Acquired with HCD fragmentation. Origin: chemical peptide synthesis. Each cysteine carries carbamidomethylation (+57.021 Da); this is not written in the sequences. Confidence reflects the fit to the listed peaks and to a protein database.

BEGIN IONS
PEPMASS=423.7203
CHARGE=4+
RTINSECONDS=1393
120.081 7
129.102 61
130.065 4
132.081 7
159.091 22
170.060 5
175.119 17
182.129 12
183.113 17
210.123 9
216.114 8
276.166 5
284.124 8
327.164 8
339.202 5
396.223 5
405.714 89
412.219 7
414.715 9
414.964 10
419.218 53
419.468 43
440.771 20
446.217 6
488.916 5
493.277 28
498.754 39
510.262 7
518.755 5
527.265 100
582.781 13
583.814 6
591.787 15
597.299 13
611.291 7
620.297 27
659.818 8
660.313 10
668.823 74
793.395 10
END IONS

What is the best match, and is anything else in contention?
QVKPGEGWGRSSFTR
Reliability: 0.99

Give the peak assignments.
y1 at 175.119 | y2 at 276.166 | y4 at 510.262 | y5 at 597.299 | y7++ at 405.714 | y8++ at 498.754 | y9++ at 527.265 | y10++ at 591.787 | y11++ at 620.297 | y12++ at 668.823 | y12+++ at 446.217 | y13+++ at 488.916 | y7-NH3 at 793.395 | y9-NH3++ at 518.755 | y10-H2O++ at 582.781 | y11-H2O++ at 611.291 | y12-H2O++ at 659.818 | y12-NH3++ at 660.313 | b2-H2O at 210.123 | b3-NH3 at 339.202 | b5-NH3 at 493.277 | precursor-H2O++++ at 419.218 | precursor-NH3++++ at 419.468 | PGE internal at 284.124 | KPGE internal at 412.219 | imm F at 120.081 | imm W at 159.091